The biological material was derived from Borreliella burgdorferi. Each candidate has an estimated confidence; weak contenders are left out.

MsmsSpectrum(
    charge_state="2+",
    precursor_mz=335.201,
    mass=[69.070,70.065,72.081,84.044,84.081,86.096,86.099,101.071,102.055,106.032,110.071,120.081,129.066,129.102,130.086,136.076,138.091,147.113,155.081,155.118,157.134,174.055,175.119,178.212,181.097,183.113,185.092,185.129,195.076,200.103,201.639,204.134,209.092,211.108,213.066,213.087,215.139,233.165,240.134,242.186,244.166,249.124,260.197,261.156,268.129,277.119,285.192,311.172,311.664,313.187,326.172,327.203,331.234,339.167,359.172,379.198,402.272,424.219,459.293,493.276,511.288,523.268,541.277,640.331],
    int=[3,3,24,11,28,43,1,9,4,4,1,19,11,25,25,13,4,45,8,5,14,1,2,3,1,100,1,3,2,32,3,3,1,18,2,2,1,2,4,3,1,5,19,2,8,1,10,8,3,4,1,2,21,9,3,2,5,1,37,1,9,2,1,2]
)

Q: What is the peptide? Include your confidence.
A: (pyro)-EVGAAIK
Probability: 99%

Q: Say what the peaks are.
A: 183.113 -> a2; 147.113 -> y1; 86.096 -> imm. L/I; 459.293 -> y5; 200.103 -> int(GAA); 84.081 -> imm. K-NH3; 129.102 -> y1-H2O; 130.086 -> y1-NH3; 72.081 -> imm. V; 331.234 -> y3; 260.197 -> y2; 211.108 -> b2; 157.134 -> int(AI-CO); 84.044 -> a1; 129.066 -> int(GA); 101.071 -> int(GA-CO); 339.167 -> b4; 268.129 -> b3; 311.172 -> a4; 402.272 -> y4; 102.055 -> imm. E; 240.134 -> a3; 313.187 -> int(GAAI); 185.129 -> int(AI); 242.186 -> y2-H2O; 201.639 -> y4(2+)